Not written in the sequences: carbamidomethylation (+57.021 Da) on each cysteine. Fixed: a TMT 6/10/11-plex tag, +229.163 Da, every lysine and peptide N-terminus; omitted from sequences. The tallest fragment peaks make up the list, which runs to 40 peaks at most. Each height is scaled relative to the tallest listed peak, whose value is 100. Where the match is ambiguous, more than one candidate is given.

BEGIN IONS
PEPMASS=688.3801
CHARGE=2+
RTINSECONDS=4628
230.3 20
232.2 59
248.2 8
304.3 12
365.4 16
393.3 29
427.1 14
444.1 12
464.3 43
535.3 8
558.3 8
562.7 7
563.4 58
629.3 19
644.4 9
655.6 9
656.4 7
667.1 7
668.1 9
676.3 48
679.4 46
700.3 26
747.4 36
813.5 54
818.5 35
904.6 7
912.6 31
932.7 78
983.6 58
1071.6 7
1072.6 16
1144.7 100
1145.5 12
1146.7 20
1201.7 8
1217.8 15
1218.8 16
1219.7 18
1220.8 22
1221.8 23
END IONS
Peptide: YAVIAANPDGR
Certainty: 99%
Other possibilities: nothing close
Elemental formula: C58[13C]4H99N16[15N]O18 | Precursor mass error: -0.1 ppm | Matched intensity: 77% | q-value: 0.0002 | Source protein: MYND-type domain-containing protein (PAPYR_397, A0ABQ8UVL0) | Location: 212-222 | Taxon: Paratrimastix pyriformis | Observed mass: 1374.746 Da
Explained peaks:
232.2 → y2
444.1 → y4
558.3 → y5
629.3 → y6
700.3 → y7
813.5 → y8
912.6 → y9
983.6 → y10
393.3 → b1
464.3 → b2
563.4 → b3
676.3 → b4
747.4 → b5
818.5 → b6
932.7 → b7
1144.7 → b9
1201.7 → b10
427.1 → y4-NH3
365.4 → a1
535.3 → a3
904.6 → a7
679.4 → precursor-H2O++

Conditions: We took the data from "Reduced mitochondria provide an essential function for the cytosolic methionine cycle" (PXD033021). The sample comes from Paratrimastix pyriformis. Experimental condition: material: cells; tmt channels: differential centrifugation subcellular fractions (LOPIT). The sample was digested using trypsin. Instrument and fragmentation method: Orbitrap Fusion, CID. MS2 resolution: low (0.5 m/z tolerance).